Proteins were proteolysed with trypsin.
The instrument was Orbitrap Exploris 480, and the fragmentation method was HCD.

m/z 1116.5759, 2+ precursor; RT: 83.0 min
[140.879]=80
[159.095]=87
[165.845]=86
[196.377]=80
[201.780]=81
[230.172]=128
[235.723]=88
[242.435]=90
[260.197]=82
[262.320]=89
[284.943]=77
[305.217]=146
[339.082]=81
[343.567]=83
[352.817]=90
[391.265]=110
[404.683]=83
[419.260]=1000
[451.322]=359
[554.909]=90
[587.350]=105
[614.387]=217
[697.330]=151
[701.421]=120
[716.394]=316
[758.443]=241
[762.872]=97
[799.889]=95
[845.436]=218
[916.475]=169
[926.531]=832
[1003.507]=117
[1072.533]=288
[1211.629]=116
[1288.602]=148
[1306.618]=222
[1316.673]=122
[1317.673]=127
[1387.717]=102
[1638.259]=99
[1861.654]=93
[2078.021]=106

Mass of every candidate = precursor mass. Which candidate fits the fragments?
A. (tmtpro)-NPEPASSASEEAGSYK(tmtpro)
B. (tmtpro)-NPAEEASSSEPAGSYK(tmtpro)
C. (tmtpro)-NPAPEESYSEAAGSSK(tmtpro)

Candidate B: (tmtpro)-NPAEEASSSEPAGSYK(tmtpro). Per candidate, the matched b and y ions number 5 for A, 14 for B and 3 for C.

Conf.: very strong
Peaks accounted for: 305.217 tag ion; 391.265 a1; 419.260 b1; 451.322 y1; 587.350 b3; 614.387 y2; 701.421 y3; 716.394 b4; 758.443 y4; 845.436 b5; 916.475 b6; 926.531 y6; 1003.507 b7; 1072.533 b8-H2O; 1211.629 y9-H2O; 1288.602 b10-H2O; 1306.618 b10; 1316.673 y10; 1317.673 y10 13C; 1387.717 y11